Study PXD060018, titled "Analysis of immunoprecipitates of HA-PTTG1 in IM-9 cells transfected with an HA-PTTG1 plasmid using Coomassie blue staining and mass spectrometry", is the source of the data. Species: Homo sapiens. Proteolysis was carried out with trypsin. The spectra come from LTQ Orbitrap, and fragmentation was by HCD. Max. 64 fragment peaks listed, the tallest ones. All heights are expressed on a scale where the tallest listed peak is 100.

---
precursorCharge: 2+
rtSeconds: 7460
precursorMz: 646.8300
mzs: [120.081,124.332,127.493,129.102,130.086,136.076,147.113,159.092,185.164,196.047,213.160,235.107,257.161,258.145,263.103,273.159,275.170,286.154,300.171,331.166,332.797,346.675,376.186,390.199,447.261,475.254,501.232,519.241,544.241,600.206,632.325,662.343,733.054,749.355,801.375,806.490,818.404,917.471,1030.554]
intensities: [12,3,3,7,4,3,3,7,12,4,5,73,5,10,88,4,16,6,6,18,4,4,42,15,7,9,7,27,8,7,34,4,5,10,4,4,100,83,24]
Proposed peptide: N[Deamidated]FIVWLEDQK
Assignment confidence: 0.98
PTMs: deamidation on N1
Mass error: +0.5 ppm
Source protein: RNA transcription, translation and transport factor protein (RTRAF, Q9Y224)
Protein positions: 27-36
Species: Homo sapiens
Precursor neutral mass: 1291.645 Da
Residues the ladder does not order: N1-F2
Ion assignments: 120.08 -> immonium F, 129.10 -> y1-H2O+, 130.09 -> y1-NH3+, 147.11 -> y1+, 159.09 -> immonium W, 185.16 -> internal IV-CO, 213.16 -> internal IV, 235.11 -> a2+, 257.16 -> y2-H2O+, 258.15 -> y2-NH3+, 263.10 -> b2+, 275.17 -> y2+, 286.15 -> internal VW, 300.17 -> internal WL, 376.19 -> b3+, 390.20 -> y3+, 447.26 -> a4+, 475.25 -> b4+, 501.23 -> y4-H2O+, 519.24 -> y4+, 544.24 -> internal WLED, 632.33 -> y5+, 801.38 -> y6-NH3+, 818.40 -> y6+, 917.47 -> y7+, 1030.55 -> y8+